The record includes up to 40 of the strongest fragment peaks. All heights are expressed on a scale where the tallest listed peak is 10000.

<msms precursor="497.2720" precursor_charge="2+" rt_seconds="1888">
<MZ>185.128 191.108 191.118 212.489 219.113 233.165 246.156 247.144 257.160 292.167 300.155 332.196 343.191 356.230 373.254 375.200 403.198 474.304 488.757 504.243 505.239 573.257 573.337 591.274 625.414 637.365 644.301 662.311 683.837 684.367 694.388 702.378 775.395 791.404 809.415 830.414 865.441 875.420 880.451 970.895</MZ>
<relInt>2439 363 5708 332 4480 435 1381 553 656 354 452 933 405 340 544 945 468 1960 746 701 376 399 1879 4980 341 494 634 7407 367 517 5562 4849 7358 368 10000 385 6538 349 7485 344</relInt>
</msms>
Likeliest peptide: IADGYTVVR
Confidence in the match: 99%
Mods: none; Chemical formula: C44H72N12O14; Calculated monoisotopic mass: 992.5291 Da; Precursor error: +0.4 ppm; Explained intensity: 37%; Backbone bonds with an ion: 6 of 8; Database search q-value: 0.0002; Taxon: Chlorobaculum tepidum; Neutral mass: 992.529 Da
Peak assignments:
* 373.25 = y3
* 474.30 = y4
* 637.37 = y5
* 694.39 = y6
* 809.42 = y7
* 880.45 = y8
* 185.13 = b2
* 300.16 = b3
* 257.16 = y2-17
* 356.23 = y3-17
* 791.40 = y7-18
* 488.76 = p-17^2

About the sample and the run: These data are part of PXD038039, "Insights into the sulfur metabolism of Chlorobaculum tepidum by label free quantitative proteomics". Organism of origin: Chlorobaculum tepidum TLS. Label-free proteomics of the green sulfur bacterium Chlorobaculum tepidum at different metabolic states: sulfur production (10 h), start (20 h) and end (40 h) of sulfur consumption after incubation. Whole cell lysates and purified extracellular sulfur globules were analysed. Proteolytic enzyme: trypsin. Fragment ions were generated by HCD.